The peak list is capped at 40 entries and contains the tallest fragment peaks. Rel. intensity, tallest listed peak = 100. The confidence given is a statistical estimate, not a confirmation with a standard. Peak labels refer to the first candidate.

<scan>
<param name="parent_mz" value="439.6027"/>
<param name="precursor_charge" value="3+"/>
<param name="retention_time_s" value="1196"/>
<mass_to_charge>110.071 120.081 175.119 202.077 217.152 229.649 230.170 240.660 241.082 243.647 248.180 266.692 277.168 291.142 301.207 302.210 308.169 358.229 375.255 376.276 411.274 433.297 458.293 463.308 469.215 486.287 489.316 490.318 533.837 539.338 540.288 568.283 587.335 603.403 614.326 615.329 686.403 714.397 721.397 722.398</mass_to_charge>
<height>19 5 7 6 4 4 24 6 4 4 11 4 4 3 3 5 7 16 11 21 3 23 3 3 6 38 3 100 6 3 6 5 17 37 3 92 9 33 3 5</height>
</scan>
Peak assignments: y1 = 376.276; y2 = 433.297; y2^2+ = 217.152; y3 = 490.318; y4 = 603.403; b1 = 358.229; b2 = 486.287; b3 = 615.329; b4 = 714.397; a2 = 458.293; a3 = 587.335; a4 = 686.403; whole tag = 230.170
Proposed sequence: [+229.1629]-QQEVLGGK[+229.1629] (99%)
Modified residues: a TMT 6/10/11-plex tag on the N-terminus and a TMT 6/10/11-plex tag on K8 | Error: -0.2 ppm | Backbone bonds with an ion: 7 of 7 | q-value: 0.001 | Neutral mass: 1315.786 Da | Stretches of unproven order: none

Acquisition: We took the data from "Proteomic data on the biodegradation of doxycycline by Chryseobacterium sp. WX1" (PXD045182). Organism(s): Chryseobacterium sp. P567. Recorded for this sample: strain: WX1; material: cells; time: 24 h; medium: doxycycline degradation medium. Protease: trypsin. These are HCD spectra acquired on Orbitrap Exploris 480.